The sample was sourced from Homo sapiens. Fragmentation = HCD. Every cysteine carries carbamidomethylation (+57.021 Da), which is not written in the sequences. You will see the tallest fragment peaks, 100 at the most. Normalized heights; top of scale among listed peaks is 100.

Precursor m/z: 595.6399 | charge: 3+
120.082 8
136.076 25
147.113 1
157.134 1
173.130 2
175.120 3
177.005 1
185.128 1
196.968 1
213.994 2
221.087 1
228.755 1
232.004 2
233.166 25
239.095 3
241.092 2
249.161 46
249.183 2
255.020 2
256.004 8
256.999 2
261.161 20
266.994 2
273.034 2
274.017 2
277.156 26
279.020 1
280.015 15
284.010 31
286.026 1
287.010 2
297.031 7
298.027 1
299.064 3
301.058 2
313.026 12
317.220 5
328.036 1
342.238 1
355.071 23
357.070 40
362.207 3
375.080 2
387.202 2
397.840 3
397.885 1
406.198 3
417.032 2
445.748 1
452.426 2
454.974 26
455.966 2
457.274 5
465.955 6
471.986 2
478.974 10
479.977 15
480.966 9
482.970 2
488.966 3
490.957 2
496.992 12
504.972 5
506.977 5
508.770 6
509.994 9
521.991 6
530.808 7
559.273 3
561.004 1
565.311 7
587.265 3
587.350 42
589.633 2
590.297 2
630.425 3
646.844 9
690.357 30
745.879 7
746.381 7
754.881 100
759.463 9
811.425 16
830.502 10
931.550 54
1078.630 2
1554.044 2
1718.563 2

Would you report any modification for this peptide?
No, nothing to report.

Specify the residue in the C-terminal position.
R, arginine.

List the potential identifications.
1) YLESYLSWIRPSDR (confidence 0.99)

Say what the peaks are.
ion	m/z
y(12)^2+	754.881
a(2)	249.161
y(11)^2+	690.357
b(2)	277.156
Imm-Y	136.076
y(13)^2+	811.425
y(10)^2+	646.844
y(12)-H2O^2+ 13C	746.381
y(9)^2+	565.311
y(12)-H2O^2+	745.879
y(8)^2+	508.770
b(3)	406.198
y(1)	175.120
int. LSW	387.202
precursor-H2O^3+	589.633